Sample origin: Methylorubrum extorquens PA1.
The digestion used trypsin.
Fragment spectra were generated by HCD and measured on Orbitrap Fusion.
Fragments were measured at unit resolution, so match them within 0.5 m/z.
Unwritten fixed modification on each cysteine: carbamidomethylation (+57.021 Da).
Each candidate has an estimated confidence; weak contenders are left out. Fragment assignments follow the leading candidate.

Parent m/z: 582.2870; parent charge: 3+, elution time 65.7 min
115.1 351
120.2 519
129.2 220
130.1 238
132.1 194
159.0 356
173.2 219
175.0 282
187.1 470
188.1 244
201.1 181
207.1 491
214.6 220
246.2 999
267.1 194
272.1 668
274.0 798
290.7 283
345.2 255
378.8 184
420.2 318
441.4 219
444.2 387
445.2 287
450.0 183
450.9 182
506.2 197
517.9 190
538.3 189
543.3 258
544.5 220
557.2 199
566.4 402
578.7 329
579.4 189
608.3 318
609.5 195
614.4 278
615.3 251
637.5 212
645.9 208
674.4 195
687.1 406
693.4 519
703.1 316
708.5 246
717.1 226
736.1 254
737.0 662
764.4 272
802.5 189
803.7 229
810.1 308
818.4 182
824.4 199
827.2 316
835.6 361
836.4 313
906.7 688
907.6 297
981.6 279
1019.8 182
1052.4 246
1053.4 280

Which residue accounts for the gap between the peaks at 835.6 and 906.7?
The residue mass of alanine (A) is 71.0, which matches the gap of 71.1.

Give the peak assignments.
y(1) +R	175.0
y(4) +GTS	420.2
y(5)^2 +C	290.7
y(6) +I	693.4
y(7) +A	764.4
y(8) +A	835.6
y(9) +A	906.7
y(11)^2 +HL	578.7
y(13)^2 +SE	687.1
b(2) +SW	274.0
b(9)	981.6
b(6)-H2O	708.5
b(10)-H2O^2	517.9
a(2)	246.2
a(3) or y(3)-H2O	345.2
Imm-W	159.0
y(9) 13C	907.6

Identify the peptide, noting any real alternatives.
SWVSEHLAAAICGTSR
Confidence: 99%
Other possibilities: none close

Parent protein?
ATPase (BK022_25865, A0A1S1NZU5), residues 96 to 111 (other genes whose proteins hold it: 1).

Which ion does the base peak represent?
The signal at m/z 246.2 is annotated a(2): the first 2 residues (SW), charge 1+, minus CO.

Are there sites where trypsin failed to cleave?
No missed sites.